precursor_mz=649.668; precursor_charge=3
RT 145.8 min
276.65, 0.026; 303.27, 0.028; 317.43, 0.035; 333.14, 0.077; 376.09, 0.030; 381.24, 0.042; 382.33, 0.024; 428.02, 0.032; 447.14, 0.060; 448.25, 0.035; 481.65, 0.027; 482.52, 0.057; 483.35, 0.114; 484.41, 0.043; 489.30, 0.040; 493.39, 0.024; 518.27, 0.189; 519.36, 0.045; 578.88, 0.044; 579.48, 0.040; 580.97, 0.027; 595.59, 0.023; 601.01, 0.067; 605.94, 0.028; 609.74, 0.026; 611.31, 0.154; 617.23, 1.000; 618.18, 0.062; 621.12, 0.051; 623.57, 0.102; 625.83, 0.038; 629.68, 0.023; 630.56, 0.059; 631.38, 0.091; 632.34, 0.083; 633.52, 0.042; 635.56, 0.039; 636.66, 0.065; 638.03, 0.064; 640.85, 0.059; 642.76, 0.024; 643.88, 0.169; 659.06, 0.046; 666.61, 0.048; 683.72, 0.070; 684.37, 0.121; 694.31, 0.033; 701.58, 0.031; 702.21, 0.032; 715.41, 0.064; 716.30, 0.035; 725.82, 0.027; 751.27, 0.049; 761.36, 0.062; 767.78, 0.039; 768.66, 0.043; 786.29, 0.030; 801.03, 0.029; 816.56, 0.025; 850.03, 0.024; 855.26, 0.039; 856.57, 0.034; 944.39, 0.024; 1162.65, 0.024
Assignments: y3 +AGR at 303.27 | y5 +GS at 447.14 | y6 +A at 518.27 | y7 +L at 631.38 | y12(2+) at 578.88 | y13(2+) +I at 635.56 | y14(2+) +P at 684.37 | b11(2+) at 715.41 | b3-H3PO4 at 483.35 | b11-H3PO4(2+) at 666.61 | precursor-H3PO4(3+) at 617.23 | precursor-H2O(3+) at 643.88 | b3-H3PO4 isotope at 484.41 | y6 isotope at 519.36
Candidates:
#1 [+229.1629]-SPS[+79.9663]PISTLSHLAGSAGR (leaning)
#2 [+229.1629]-S[+79.9663]PSPISTLSHLAGSAGR (doubtful)
Taxon: Mus musculus

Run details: The biological source of the sample is Mus musculus. The sample: material: striatum; treatment: L-DOPA; extract: phosphopeptide enrichment (Fe-NTA). Enzyme: trypsin. The spectra come from Orbitrap Fusion, and fragmentation was by CID. Fragment m/z values are accurate only to about 0.5.